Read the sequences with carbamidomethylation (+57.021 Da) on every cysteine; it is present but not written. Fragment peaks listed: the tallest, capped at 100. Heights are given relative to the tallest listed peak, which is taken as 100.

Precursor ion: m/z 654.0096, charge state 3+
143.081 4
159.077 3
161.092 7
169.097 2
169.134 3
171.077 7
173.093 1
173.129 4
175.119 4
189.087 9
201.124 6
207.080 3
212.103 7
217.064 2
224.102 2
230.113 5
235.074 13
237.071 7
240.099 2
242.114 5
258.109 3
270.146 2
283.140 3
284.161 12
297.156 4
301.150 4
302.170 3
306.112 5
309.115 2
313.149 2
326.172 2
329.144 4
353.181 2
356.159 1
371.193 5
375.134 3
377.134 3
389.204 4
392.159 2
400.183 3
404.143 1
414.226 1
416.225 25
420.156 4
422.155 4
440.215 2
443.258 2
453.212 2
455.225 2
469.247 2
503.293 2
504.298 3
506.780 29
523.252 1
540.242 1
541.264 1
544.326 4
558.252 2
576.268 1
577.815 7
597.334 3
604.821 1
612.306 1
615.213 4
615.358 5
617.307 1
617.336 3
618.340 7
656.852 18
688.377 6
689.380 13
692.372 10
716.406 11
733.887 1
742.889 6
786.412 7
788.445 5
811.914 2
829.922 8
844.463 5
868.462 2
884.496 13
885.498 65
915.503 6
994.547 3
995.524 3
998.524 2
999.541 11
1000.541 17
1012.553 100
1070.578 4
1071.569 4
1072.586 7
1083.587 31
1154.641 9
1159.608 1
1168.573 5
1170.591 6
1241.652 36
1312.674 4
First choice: TSLSSTAASAAPAQTAKPGSR - almost certain, 99%
PTMs: none
Formula: C80H138N26O31
Theoretical neutral mass: 1959.0021 Da
Error: +2.5 ppm
Explained intensity: 60%
Bond coverage: 17 of 20
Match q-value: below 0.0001
Protein: CN hydrolase domain-containing protein (SMACR_04139, A0A8S8ZP07)
Residues: 379-399
Measured neutral mass: 1959.007 Da
Assignments: 143.081 [internal AA], 159.077 [internal AS], 161.092 [a(2)], 169.097 [internal AP], 171.077 [b(2)-18], 173.093 [internal TA], 173.129 [internal SL-28], 175.119 [y(1)], 189.087 [b(2)], 201.124 [internal SL], 212.103 [internal QT-18], 224.102 [internal PGS-18], 230.113 [internal QT], 242.114 [internal PGS], 283.140 [internal AQT-18], 284.161 [b(3)-18], 297.156 [internal PAQ], 301.150 [internal AQT], 302.170 [b(3)], 371.193 [b(4)-18], 389.204 [b(4)], 414.226 [y(8)-17^2], 416.225 [y(4)], 506.780 [y(10)^2], 544.326 [y(5)], 577.815 [y(12)^2], 597.334 [internal PAQTAK], 615.358 [y(6)], 656.852 [y(14)^2], 692.372 [y(15)^2], 716.406 [y(7)], 733.887 [y(16)-18^2], 742.889 [y(16)^2], 786.412 [y(17)^2], 829.922 [y(18)^2], 844.463 [y(8)], 915.503 [y(9)], 994.547 [y(10)-18], 995.524 [y(10)-17], 1012.553 [y(10)], 1083.587 [y(11)], 1154.641 [y(12)], 1241.652 [y(13)]

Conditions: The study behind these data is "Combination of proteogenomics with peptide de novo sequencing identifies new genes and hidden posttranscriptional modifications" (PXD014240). Organism: Sordaria macrospora. Sample conditions: strain: R19027 (wild type); genotype: wild type; genome: PRJNA391581; material: mycelium; time: 7 days; medium: BMM liquid medium; method: trypsin digestion, pH 8. Protein cleavage by trypsin.